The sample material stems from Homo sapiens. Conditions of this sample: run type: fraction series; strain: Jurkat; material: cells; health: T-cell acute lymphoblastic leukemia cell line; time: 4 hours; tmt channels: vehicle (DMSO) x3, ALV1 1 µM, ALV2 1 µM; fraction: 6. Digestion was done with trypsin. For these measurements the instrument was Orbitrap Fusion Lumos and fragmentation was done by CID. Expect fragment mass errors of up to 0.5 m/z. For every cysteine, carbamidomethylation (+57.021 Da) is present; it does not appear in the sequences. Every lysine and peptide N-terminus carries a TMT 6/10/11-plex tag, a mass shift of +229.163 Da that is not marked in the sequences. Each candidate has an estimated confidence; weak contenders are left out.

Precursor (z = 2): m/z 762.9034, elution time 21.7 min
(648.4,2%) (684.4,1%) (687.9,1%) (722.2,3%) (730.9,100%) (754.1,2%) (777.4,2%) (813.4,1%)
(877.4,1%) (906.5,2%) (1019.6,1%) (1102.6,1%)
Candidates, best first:
- EM(+15.99)IEESANK, highly likely
PTMs: oxidation on M2
Chemical formula: C58[13C]8H111N13[15N]2O23S
Explained intensity: 5%
Bond coverage: 1 of 8
Source protein: Cell division control protein 45 homolog (CDC45, O75419)
Location: 342-350
Organism: Homo sapiens
Residues the ladder does not order: E1-E5, S6-K9
Peak labels:
(648.4,2%)[y4] (684.4,1%)[none] (687.9,1%)[none] (722.2,3%)[none] (730.9,100%)[none] (754.1,2%)[parent-H2O++] (777.4,2%)[none] (813.4,1%)[none]
(877.4,1%)[b5] (906.5,2%)[none] (1019.6,1%)[none] (1102.6,1%)[none]